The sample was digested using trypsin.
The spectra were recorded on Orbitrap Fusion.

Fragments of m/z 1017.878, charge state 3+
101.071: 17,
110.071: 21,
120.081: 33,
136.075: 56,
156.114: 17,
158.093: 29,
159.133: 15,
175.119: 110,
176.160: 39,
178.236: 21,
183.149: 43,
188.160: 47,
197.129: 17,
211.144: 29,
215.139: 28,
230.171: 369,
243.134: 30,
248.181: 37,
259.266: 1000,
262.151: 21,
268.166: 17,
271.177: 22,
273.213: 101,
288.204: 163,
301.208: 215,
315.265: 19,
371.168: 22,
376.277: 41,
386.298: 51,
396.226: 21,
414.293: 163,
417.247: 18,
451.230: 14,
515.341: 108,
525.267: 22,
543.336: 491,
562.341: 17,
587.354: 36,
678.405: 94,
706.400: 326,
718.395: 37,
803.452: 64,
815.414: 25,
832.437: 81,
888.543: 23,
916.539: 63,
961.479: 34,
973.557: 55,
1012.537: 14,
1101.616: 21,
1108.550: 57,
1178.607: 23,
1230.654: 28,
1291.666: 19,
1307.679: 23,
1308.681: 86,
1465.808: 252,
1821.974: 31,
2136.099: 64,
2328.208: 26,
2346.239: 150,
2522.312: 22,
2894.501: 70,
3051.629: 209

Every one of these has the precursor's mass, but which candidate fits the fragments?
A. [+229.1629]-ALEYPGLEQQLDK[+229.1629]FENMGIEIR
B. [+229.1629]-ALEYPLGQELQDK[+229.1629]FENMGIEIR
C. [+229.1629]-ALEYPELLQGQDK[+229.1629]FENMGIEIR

Answer B: [+229.1629]-ALEYPLGQELQDK[+229.1629]FENMGIEIR. Matches among the b and y ions: 19 for A, 22 for B and 16 for C.

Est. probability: 99%
Ions assigned: 175.119: y(1); 288.204: y(2); 417.247: y(3); 587.354: y(5); 718.395: y(6); 832.437: y(7); 961.479: y(8); 1108.550: y(9); 1465.808: y(10); 1821.974: y(13); 2136.099: y(16); 2346.239: y(18); 301.208: b(1); 414.293: b(2); 543.336: b(3); 706.400: b(4); 803.452: b(5); 916.539: b(6); 973.557: b(7); 1101.616: b(8); 1230.654: b(9); 2522.312: b(18); 158.093: y(1)-17; 271.177: y(2)-17; 815.414: y(7)-17; 273.213: a(1); 386.298: a(2); 515.341: a(3); 678.405: a(4); 888.543: a(6); 3051.629: precursor; 183.149: internal-PL-28; 211.144: internal-PL; 215.139: internal-LE-28; 243.134: internal-LE; 268.166: internal-PLG; 396.226: internal-PLGQ; 525.267: internal-PLGQE; 101.071: Imm-Q; 120.081: Imm-F; 136.075: Imm-Y; 230.171: cleaved tag